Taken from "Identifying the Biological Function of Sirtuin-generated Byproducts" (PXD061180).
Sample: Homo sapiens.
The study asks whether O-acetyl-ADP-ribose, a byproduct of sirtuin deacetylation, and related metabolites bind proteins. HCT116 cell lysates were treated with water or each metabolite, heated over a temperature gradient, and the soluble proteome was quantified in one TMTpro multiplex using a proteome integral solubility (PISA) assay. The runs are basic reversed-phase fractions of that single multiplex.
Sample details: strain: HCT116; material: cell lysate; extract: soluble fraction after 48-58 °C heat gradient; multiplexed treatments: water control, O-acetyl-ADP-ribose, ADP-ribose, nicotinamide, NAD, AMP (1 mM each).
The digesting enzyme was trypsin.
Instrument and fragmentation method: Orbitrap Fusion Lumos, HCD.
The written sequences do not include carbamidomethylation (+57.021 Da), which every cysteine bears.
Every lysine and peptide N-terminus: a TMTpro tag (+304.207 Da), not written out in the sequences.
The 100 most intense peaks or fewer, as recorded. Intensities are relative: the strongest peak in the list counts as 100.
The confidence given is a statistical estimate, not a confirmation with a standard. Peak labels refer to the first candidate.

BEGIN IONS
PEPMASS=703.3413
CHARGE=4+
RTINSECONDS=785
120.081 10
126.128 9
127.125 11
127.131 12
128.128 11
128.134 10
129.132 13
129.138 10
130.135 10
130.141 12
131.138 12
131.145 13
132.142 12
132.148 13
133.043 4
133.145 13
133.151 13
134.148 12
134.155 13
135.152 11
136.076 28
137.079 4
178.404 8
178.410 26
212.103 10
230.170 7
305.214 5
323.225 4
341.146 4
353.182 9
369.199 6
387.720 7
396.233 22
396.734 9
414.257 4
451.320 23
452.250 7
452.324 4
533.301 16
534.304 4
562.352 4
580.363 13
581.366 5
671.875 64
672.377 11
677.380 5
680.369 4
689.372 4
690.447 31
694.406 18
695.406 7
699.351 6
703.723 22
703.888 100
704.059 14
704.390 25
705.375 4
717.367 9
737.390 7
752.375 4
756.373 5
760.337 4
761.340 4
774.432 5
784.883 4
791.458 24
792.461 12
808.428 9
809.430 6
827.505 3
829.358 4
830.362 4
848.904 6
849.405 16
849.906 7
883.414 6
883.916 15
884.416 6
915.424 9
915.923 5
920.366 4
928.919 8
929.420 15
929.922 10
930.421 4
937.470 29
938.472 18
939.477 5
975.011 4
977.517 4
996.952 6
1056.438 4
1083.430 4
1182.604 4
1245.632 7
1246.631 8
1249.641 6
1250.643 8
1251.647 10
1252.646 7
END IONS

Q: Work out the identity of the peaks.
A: 120.081: immonium F; 126.128: reporter ion; 127.125: reporter ion; 127.131: reporter ion; 128.128: reporter ion; 128.134: reporter ion; 129.132: reporter ion; 129.138: reporter ion; 130.135: reporter ion; 130.141: reporter ion; 131.138: reporter ion; 131.145: reporter ion; 132.142: reporter ion; 132.148: reporter ion; 133.043: immonium C(cam); 133.145: reporter ion; 133.151: reporter ion; 134.148: reporter ion; 134.155: reporter ion; 135.152: reporter ion; 136.076: immonium Y; 137.079: immonium Y 13C; 305.214: cleaved tag; 341.146: int(PNE); 387.720: y4-NH3++; 396.233: y4++; 396.734: y4++ 13C; 451.320: y1; 452.324: y1 13C; 533.301: b2; 534.304: b2 13C; 562.352: y2-H2O; 580.363: y2; 581.366: y2 13C; 677.380: y3-NH3; 680.369: b3; 694.406: y3; 695.406: y3 13C; 737.390: b4; 774.432: y4-NH3; 791.458: y4; 792.461: y4 13C; 808.428: b5; 809.430: b5 13C; 848.904: b13++; 928.919: b14++; 929.420: b14++ 13C; 929.922: b14++ 13C2; 930.421: b14++ 13C3; 937.470: b6; 938.472: b6 13C; 939.477: b6 13C2

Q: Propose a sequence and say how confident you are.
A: NNFGAEPPHQNGECYPNEK
Est. probability: 99%